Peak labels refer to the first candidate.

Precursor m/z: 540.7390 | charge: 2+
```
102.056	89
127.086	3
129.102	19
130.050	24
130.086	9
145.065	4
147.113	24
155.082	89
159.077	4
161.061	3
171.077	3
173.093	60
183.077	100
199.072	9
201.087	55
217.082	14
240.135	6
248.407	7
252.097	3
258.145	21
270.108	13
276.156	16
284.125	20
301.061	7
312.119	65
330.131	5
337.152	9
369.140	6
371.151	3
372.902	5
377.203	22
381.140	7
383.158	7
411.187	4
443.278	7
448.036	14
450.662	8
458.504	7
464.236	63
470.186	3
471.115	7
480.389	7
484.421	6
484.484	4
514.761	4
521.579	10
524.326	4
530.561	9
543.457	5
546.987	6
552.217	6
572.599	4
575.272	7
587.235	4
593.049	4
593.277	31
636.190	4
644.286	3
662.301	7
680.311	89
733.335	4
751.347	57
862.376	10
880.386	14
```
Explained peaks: 183.077 = b(2)-H2O | 102.056 = a(1) | 680.311 = y(6) | 312.119 = b(3)-H2O | 464.236 = y(4) | 173.093 = a(2) | 751.347 = y(7) | 201.087 = b(2) | 593.277 = y(5) | 147.113 = y(1) | 377.203 = y(3) | 258.145 = y(2)-H2O | 129.102 = y(1)-H2O | 276.156 = y(2) | 217.082 = int. SE | 880.386 = y(8) | 862.376 = y(8)-H2O | 199.072 = int. SE-H2O | 130.086 = y(1)-NH3 | 662.301 = y(6)-H2O | 575.272 = y(5)-H2O | 383.158 = b(4)-H2O | 330.131 = b(3) | 159.077 = int. AS | 733.335 = y(7)-H2O | 470.186 = b(5)-H2O
Shortlist: {"EAEASESTEK": "99%"}
Mass error: +1.5 ppm | Intensity explained: 70% | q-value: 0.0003 | From protein: Nucleolar complex protein 3 homolog (NOC3L, Q8WTT2) | Residues: 477-486 | Organism: Homo sapiens | Measured neutral mass: 1079.463 Da

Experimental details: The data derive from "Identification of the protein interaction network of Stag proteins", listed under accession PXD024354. The sample comes from Homo sapiens. Conditions of this sample: strain: HCT116 RAD21-mAID-mClover OsTIR1; material: chromatin-bound protein immunoprecipitate. The protease used was trypsin. Acquisition instrument: Q Exactive. Fragments with a clear isotope pattern were recalculated as singly charged ions.